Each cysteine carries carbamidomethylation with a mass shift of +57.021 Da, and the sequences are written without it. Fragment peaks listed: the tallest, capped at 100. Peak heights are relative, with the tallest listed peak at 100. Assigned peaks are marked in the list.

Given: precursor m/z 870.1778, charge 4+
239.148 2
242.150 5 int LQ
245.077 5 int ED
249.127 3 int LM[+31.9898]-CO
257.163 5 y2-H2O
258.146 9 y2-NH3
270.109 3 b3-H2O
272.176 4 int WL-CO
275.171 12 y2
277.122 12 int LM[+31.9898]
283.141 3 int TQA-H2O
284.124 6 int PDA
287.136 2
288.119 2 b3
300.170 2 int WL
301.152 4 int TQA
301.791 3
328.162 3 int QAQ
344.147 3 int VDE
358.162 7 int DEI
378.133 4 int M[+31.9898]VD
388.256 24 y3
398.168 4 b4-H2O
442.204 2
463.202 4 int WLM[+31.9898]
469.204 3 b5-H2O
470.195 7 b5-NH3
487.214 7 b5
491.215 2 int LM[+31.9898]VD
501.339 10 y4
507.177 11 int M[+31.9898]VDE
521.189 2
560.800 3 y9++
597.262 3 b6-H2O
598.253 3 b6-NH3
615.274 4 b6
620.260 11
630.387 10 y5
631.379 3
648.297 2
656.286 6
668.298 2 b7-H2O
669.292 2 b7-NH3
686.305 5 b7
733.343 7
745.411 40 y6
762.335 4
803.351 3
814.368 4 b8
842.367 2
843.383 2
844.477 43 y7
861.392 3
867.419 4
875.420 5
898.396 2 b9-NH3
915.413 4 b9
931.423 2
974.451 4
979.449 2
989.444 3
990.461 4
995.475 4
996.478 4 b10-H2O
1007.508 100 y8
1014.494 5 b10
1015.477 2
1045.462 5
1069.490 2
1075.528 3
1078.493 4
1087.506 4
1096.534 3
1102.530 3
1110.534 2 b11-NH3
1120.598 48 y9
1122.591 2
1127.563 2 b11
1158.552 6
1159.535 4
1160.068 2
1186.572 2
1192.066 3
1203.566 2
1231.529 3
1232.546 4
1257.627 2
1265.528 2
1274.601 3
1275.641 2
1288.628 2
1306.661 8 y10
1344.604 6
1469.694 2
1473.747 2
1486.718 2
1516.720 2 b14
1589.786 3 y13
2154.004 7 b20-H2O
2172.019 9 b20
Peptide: GETQAQAQTVLNQFKEDPDAWLM[+31.9898]VDEILQK (probable, 90%)
Mods: dioxidation on M23 | Calculated mass: 3476.6770 Da | Error: +1.5 ppm | Organism: Sordaria macrospora | Observed mass: 3476.682 Da | Order not fixed by the main ion series: G1-T3, Q4-A5, N12-F14, K15-D17, P18-A20, Q29-K30

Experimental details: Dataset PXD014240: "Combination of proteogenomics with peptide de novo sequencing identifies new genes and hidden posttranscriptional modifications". Biological source: Sordaria macrospora. Recorded for this sample: strain: R19027 (wild type); genotype: wild type; genome: PRJNA391581; material: mycelium; time: 7 days; medium: BMM liquid medium; method: trypsin digestion, pH 8. Digestion of the proteins employed trypsin.